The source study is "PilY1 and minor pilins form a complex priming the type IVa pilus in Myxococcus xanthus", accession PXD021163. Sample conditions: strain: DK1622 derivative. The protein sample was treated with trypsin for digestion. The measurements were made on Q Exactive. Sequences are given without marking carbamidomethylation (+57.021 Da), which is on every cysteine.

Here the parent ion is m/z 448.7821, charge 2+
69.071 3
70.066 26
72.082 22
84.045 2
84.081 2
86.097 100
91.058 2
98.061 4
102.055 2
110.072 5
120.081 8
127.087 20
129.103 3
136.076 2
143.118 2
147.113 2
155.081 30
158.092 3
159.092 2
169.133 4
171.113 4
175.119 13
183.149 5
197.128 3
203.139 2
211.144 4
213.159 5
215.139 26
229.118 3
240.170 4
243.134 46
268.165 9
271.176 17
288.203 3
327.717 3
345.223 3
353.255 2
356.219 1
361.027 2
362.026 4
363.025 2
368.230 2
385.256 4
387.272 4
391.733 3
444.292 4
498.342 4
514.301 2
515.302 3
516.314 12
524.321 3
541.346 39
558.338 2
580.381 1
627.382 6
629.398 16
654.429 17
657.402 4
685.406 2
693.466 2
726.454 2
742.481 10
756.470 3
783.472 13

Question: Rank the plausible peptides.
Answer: IELPVGLR (confident)

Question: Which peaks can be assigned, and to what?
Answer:
| m/z | ion |
|---|---|
| 70.066 | imm. P |
| 72.082 | imm. V |
| 84.045 | imm. E-H2O |
| 86.097 | imm. L/I |
| 102.055 | imm. E |
| 143.118 | internal GL-CO |
| 158.092 | y1-NH3 |
| 169.133 | internal PV-CO |
| 171.113 | internal GL |
| 175.119 | y1 |
| 183.149 | internal LP-CO |
| 197.128 | internal PV |
| 211.144 | internal LP |
| 215.139 | a2 |
| 243.134 | b2 |
| 271.176 | y5++ |
| 288.203 | y2 |
| 327.717 | y6++ |
| 345.223 | y3 |
| 356.219 | b3 |
| 444.292 | y4 |
| 524.321 | y5-NH3 |
| 541.346 | y5 |
| 654.429 | y6 |
| 783.472 | y7 |

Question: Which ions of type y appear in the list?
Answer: y1, y2, y3, y4, y5, y6 and y7.

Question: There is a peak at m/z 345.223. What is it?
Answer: Identity of m/z 345.223: y3 - the last 3 residues (GLR), charge 1+.